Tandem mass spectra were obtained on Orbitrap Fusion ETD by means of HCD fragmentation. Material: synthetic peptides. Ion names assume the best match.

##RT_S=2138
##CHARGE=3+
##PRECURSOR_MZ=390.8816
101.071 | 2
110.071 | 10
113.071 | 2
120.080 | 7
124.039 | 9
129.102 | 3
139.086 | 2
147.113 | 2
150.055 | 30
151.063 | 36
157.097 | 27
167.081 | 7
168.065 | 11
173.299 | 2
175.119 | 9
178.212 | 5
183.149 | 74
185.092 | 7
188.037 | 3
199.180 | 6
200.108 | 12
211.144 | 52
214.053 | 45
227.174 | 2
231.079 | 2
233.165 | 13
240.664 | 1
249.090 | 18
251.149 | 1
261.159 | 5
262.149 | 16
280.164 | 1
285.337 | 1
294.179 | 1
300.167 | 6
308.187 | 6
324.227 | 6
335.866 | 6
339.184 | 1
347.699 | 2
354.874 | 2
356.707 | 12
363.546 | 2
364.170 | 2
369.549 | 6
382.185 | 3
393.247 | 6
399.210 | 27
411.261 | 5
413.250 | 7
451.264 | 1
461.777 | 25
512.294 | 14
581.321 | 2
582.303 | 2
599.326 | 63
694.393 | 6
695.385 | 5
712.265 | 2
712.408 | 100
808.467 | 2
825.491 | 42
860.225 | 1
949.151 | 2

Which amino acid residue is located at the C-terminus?
R (arginine).

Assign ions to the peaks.
175.119 -> y1, 262.149 -> y2, 399.210 -> y3, 200.108 -> y3(2+), 512.294 -> y4, 599.326 -> y5, 300.167 -> y5(2+), 712.408 -> y6, 356.707 -> y6(2+), 825.491 -> y7, 413.250 -> y7(2+), 461.777 -> y8(2+), 308.187 -> y8(3+), 249.090 -> b2, 382.185 -> y3-NH3, 582.303 -> y5-NH3, 694.393 -> y6-H2O, 695.385 -> y6-NH3, 808.467 -> y7-NH3, 185.092 -> b2-CH4SO, 231.079 -> b2-H2O, 369.549 -> p-CH4SO(3+), 183.149 -> internal PL-CO, 199.180 -> internal LL-CO, 211.144 -> internal PL, 227.174 -> internal LL, 251.149 -> internal LH, 324.227 -> internal PLL, 411.261 -> internal PLLS, 451.264 -> internal LSLH, 110.071 -> imm. H

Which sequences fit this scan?
TM(+15.99)PLLSLHSR
Match confidence: 99%
Lower-ranked matches: -